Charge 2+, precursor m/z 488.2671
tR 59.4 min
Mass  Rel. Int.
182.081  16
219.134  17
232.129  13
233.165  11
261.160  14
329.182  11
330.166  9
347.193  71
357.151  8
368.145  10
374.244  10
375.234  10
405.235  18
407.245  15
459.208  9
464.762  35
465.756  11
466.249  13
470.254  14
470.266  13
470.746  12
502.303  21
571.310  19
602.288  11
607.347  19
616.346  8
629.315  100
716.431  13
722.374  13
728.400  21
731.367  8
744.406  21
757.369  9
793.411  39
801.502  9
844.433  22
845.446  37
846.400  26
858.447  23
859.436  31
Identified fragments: 232.129 y2, 602.288 y6, 261.160 b2, 374.244 b3, 502.303 b4, 616.346 b5, 744.406 b7, 858.447 b8, 233.165 a2
Possible identities:
1) FLLQNGANV - 99%
Error: +1.1 ppm
Share of listed intensity explained: 17%
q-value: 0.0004
Neutral mass: 974.520 Da
Residues the ladder does not order: F1-L2, G6-A7
Likely interfering peptide: SEIEGIQSL (2+), giving 219.134 y2, 330.166 b3, 347.193 y3, 459.208 b4, 629.315 b6, 757.369 b7

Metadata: The sample is from Homo sapiens. The workflow contained no protease digestion step. Method used for fragmentation: CID.